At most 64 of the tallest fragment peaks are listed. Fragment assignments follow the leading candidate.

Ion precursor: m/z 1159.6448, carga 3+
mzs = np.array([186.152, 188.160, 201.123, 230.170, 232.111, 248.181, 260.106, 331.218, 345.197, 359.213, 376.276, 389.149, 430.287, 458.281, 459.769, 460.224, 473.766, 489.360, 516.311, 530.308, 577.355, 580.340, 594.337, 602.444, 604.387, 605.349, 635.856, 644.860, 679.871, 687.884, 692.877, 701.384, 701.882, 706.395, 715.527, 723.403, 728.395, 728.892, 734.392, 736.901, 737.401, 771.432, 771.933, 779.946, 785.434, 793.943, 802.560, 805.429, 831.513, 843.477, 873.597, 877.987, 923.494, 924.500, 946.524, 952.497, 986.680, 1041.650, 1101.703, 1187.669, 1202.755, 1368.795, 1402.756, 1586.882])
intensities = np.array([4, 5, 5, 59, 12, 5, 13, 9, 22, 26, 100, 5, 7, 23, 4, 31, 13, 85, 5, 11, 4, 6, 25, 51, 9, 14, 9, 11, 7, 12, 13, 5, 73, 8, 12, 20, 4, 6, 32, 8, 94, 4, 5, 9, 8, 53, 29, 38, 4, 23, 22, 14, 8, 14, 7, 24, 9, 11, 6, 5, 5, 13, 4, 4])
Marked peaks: y1+ at 376.276 | b9++ at 737.401 | y2+ at 489.360 | b8++ at 701.882 | tag ion at 230.170 | b10++ at 793.943 | y3+ at 602.444 | b2+ at 460.224 | y5+ at 802.560 | b6++ at 594.337 | b11++ at 843.477 | b1+ at 345.197 | y6+ at 873.597 | b8-H2O++ at 692.877 | internal VC(+57.02) at 260.106 | b4++ at 473.766 | y4+ at 715.527 | internal VC(+57.02)-CO at 232.111 | b7++ at 644.860 | b5++ at 530.308 | b7-H2O++ at 635.856 | y7+ at 986.680 | b12++ at 923.494 | b10-NH3++ at 785.434 | b4+ at 946.524 | b9-NH3++ at 728.892 | y8+ at 1101.703 | internal SI at 201.123 | internal C(+57.02)VE at 389.149 | y9+ at 1202.755 | b6+ at 1187.669 | b9-H2O++ at 728.395 | b8+ at 1402.756 | b10+ at 1586.882
Peptide call: (+229.16)-DDK(+229.16)ELQTNALVC(+57.02)VENSTDLASILIK(+229.16)
How sure: firm, 99%
Mods: a TMT 6/10/11-plex tag on the N-terminus, a TMT 6/10/11-plex tag on K3, carbamidomethylation on C12 and a TMT 6/10/11-plex tag on K25
Calculated monoisotopic mass: 3475.9052 Da
Precursor mass error: +2.1 ppm
Explained intensity: 71%
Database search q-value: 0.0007
Species: Mus musculus
Observed mass: 3475.913 Da
Order not shown by the fragments: K3-E4, V13-S16

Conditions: The sample under study is from Mus musculus. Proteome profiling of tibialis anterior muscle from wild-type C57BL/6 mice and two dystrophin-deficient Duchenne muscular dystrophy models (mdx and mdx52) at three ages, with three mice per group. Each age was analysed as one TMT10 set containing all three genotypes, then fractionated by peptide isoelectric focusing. Conditions of this sample: strain: C57BL/6 background; material: tibialis anterior muscle; health: mixed: healthy and Duchenne muscular dystrophy models; time: 80 weeks of age; multiplexed genotypes: wild type, mdx, mdx52 (3 mice each); fraction: IEF fraction 20. Enzymatic digestion was performed using trypsin. Run on Q Exactive, fragmented with HCD.